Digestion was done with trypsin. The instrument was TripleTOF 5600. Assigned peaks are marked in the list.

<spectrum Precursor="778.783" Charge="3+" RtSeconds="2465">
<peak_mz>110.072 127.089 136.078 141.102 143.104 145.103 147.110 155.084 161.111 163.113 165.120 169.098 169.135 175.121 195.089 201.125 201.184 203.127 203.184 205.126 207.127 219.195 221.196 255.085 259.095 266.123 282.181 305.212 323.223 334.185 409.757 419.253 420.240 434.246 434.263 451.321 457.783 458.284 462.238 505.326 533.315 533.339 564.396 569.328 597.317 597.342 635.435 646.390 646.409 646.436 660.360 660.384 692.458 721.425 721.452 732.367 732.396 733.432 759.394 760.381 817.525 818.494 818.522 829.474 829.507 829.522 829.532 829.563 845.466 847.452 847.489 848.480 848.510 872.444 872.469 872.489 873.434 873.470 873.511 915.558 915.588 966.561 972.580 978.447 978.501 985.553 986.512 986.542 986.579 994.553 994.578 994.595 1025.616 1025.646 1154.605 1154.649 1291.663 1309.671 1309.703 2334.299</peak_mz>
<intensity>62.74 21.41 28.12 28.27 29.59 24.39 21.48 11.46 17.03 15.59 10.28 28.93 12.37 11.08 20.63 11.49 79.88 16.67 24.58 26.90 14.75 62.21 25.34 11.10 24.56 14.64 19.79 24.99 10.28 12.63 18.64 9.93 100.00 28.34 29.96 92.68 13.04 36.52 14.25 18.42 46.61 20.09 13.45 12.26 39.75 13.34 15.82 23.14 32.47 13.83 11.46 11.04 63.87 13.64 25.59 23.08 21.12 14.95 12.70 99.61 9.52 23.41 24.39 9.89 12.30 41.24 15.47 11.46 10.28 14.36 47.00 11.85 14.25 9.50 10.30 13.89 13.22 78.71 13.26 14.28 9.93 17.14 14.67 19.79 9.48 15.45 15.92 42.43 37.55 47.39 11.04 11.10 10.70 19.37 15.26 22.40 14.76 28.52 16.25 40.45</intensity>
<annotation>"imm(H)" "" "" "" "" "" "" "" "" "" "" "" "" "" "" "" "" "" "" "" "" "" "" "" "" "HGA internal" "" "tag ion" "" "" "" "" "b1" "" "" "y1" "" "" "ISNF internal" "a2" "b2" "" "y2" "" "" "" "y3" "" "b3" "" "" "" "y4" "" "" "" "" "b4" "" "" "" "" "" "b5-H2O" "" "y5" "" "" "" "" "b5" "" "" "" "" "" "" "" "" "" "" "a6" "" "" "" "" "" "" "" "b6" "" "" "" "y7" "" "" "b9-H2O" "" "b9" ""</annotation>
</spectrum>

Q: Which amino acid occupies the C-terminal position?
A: K, lysine.

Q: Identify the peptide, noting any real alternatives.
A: [iTRAQ8plex]-DLISNFLSDPVHGAIK[iTRAQ8plex] (99%)